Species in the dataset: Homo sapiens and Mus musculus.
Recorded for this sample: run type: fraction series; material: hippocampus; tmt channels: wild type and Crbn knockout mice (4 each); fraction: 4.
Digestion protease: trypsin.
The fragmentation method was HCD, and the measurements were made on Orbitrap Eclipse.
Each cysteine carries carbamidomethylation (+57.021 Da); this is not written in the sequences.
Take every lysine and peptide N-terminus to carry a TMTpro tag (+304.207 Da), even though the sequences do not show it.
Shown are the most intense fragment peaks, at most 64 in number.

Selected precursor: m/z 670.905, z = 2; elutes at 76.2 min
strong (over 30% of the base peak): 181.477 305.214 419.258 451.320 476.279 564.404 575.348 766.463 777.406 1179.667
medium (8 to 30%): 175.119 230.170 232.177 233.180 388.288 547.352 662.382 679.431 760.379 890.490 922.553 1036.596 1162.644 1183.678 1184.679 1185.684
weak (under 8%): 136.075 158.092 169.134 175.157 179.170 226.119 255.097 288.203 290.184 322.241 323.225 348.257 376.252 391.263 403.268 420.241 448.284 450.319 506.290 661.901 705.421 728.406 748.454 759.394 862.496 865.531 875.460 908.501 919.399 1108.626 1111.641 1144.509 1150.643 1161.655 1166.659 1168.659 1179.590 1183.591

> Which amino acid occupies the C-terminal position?
It is lysine (K).

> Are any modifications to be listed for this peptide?
None to report.

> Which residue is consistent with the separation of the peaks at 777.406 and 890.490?
The residue matching the gap of 113.084 is leucine or isoleucine (L/I), residue mass 113.084.

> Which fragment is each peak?
777.41: b5
451.32: y1
564.40: y2
305.21: whole tag
766.46: y4
575.35: b3
476.28: b2
419.26: b1
547.35: a3
890.49: b6
922.55: y6
679.43: y3
662.38: b4
760.38: b5-NH3
391.26: a1
865.53: y5
448.28: a2
759.39: b5-H2O
661.90: precursor-H2O++
862.50: a6
748.45: y4-H2O

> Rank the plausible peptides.
  NGVSDIK (confidence 99%)

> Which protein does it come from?
cAMP-dependent protein kinase catalytic subunit beta (PRKACB, P22694, Homo sapiens), residues 287 to 293; it is shared, with other genes numbering 1.

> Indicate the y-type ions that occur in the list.
y1, y2, y3, y4, y5 and y6.

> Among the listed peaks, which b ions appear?
b1, b2, b3, b4, b5 and b6.